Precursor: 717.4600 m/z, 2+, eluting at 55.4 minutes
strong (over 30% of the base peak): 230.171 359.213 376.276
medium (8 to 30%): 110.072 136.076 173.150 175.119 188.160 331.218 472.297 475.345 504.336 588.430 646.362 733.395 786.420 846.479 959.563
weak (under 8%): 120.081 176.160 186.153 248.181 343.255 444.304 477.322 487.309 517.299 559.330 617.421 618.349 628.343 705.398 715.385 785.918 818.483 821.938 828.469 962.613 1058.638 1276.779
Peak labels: 376.28 y1 | 475.35 y2 | 588.43 y3 | 962.61 y7 | 359.21 b1 | 472.30 b2 | 559.33 b3 | 646.36 b4 | 733.40 b5 | 846.48 b6 | 959.56 b7 | 1058.64 b8 | 715.39 b5-H2O | 828.47 b6-H2O | 331.22 a1 | 444.30 a2 | 705.40 a5 | 818.48 a6 | 230.17 intact tag
Top candidate: [+229.1629]-EISSSLLVK[+229.1629]
Chance of being right: 90%
Chemical formula: C59[13C]8H118N12[15N]2O19
Mass error: +10.3 ppm
Protein match: Nesprin-2 (Syne2, Q6ZWQ0)
Protein's organism: Mus musculus
Observed mass: 1432.905 Da
Order not shown by the fragments: none

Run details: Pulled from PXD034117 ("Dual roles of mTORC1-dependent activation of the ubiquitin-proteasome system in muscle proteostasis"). Origin (species): Mus musculus. Recorded for this sample: material: skeletal muscle. The sample was digested using trypsin. Recorded on Q Exactive HF.